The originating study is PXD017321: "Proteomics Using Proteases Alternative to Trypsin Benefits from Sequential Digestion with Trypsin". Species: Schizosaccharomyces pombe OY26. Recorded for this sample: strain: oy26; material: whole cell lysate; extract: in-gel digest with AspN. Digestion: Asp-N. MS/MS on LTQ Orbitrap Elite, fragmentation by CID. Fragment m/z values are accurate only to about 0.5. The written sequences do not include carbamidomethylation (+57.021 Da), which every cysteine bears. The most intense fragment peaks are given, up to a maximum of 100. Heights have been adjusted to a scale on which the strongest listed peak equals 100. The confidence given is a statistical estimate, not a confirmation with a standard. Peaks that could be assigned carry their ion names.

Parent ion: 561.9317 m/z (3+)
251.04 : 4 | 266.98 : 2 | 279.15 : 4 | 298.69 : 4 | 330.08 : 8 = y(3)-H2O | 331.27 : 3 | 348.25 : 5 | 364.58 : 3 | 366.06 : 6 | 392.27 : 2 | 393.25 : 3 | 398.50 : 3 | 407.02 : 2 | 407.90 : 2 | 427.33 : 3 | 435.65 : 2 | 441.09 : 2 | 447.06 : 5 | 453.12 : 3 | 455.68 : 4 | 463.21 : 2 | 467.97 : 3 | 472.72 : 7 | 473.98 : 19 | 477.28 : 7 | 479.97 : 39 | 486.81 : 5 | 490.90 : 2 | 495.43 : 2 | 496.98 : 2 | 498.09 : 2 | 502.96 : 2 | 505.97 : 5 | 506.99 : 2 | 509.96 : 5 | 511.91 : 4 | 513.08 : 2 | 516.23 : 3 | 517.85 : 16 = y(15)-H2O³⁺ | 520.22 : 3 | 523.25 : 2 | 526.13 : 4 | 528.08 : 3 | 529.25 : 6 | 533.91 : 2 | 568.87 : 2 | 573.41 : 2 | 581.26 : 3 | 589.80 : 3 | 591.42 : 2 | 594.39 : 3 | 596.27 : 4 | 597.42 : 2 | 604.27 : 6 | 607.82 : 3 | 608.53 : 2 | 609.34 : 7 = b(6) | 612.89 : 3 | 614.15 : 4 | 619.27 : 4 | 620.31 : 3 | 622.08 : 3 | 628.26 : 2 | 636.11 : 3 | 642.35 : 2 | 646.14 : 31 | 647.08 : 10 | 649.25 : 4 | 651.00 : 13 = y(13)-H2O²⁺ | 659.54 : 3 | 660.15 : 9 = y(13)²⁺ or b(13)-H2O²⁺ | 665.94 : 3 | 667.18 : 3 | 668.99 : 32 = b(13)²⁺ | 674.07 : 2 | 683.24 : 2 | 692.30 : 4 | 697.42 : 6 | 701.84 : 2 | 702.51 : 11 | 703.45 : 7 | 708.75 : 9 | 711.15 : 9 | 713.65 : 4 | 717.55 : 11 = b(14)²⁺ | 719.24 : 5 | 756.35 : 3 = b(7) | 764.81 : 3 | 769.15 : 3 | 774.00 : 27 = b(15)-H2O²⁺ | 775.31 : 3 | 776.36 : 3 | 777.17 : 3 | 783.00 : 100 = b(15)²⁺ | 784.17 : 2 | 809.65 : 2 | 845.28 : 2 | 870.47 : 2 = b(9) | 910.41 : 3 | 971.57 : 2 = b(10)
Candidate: DLHSGVFGGTVHEPMT [confident, 99%]
Modifications: none
Chemical formula: C73H110N20O24S
Monoisotopic mass: 1682.7723 Da
Precursor error: +0.6 ppm
Intensity explained: 37%
Backbone bonds with an ion: 7 of 15
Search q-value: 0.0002
From protein: Cys-Gly metallodipeptidase dug1 (dug1, Q9P6I2)
Protein positions: 227-242
Taxon: Schizosaccharomyces pombe
Precursor neutral mass: 1682.773 Da